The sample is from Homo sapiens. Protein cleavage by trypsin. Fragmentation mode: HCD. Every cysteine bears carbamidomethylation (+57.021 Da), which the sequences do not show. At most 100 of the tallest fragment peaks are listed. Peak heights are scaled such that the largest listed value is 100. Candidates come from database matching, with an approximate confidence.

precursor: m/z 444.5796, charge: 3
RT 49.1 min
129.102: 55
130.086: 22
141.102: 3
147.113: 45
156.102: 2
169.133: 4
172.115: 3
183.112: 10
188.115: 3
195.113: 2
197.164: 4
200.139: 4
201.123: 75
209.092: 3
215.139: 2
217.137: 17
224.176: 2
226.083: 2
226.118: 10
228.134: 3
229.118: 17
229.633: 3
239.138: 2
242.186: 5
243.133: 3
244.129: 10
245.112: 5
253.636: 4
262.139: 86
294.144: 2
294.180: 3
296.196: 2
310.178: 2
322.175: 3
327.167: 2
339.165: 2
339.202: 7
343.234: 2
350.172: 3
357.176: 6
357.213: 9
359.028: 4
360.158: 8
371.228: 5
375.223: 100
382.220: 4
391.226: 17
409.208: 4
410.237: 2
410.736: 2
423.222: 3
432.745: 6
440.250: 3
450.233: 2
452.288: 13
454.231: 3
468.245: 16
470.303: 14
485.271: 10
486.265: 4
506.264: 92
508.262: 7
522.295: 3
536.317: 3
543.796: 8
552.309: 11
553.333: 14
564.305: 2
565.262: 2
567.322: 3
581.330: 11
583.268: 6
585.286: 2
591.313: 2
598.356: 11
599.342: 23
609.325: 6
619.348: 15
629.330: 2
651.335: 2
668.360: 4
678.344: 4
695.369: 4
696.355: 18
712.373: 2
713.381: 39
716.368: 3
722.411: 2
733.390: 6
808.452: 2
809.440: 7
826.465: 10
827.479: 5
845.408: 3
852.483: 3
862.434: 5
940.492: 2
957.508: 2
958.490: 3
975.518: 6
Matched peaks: y1-18 = 129.102; y1-17 = 130.086; y1 = 147.113; y3(2+) = 188.115; int NL-28 = 200.139; a2 = 201.123; int LE-28 = 215.139; int NL = 228.134; b2 = 229.118; int IK = 242.186; int LE = 243.133; y2-18 = 244.129; y2-17 = 245.112; y4(2+) = 253.636; y2 = 262.139; y5(2+) = 310.178; int LEN-18 = 339.165; b3-18 = 339.202; int LEN = 357.176; b3 = 357.213; int MLD = 360.158; int KLE = 371.228; y3 = 375.223; b4-18 = 452.288; int KLEN = 485.271; y4 = 506.264; y9-17(2+) = 543.796; y9(2+) = 552.309; b5-18 = 581.330; b5 = 599.342; y5 = 619.348; b6-18 = 695.369; b6-17 = 696.355; b6 = 713.381; y6-17 = 716.368; y6 = 733.390; b7-18 = 808.452; b7-17 = 809.440; b7 = 826.465; y7-17 = 845.408; y7 = 862.434; b8 = 957.508; y8-17 = 958.490; y8 = 975.518
Possible sequences:
1. DIKLENLMLDK | 50%
2. DLKLENLMLDK | 50%
These differ only by I and L, which have the same mass.
Neutral mass: 1330.717 Da